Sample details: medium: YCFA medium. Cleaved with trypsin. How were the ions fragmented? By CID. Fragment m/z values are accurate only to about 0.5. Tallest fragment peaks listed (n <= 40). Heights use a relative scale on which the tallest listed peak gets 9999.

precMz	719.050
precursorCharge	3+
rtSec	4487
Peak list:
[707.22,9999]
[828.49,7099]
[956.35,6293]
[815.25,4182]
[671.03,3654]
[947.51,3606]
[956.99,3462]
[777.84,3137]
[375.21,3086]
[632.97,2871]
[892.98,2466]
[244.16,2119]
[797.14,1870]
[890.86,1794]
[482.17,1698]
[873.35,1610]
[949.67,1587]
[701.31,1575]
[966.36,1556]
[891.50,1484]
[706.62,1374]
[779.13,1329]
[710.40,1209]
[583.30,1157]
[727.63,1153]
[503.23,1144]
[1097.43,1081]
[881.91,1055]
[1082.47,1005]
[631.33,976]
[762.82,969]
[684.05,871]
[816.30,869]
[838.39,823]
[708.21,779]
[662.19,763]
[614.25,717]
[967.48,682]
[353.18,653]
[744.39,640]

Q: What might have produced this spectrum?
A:
  EQLETTLPGLTVELQQMPK, very high, 99%

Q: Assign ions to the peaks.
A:
- y2, 244.16
- b3-H2O, 353.18
- y3, 375.21
- b4-H2O, 482.17
- y4, 503.23
- b5-H2O or b11-H2O^2+, 583.30
- y5-NH3, 614.25
- y5, 631.33
- b12-H2O^2+, 632.97
- y12^2+, 671.03
- b13^2+, 706.62
- y13^2+, 727.63
- y6, 744.39
- b14^2+, 762.82
- y14^2+, 777.84
- b7, 815.25
- b7 M+1, 816.30
- y15^2+, 828.49
- y7, 873.35
- b16-H2O^2+, 881.91
- b16^2+, 890.86
- y16^2+, 892.98
- b17-H2O^2+, 947.51
- y17^2+, 949.67
- b17^2+, 956.35
- b10, 1082.47

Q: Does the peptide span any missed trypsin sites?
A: The peptide contains none.

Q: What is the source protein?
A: Oligopeptide transport system substrate-binding protein (SAMN02745229_03056, A0A1M6B0Y4, Butyrivibrio fibrisolvens), residues 426 to 444.

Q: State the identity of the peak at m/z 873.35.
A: m/z 873.35 is due to y7, that is, the last 7 residues (ELQQMPK), charge 1+.

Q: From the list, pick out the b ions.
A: b7, b10, b13, b14, b16 and b17.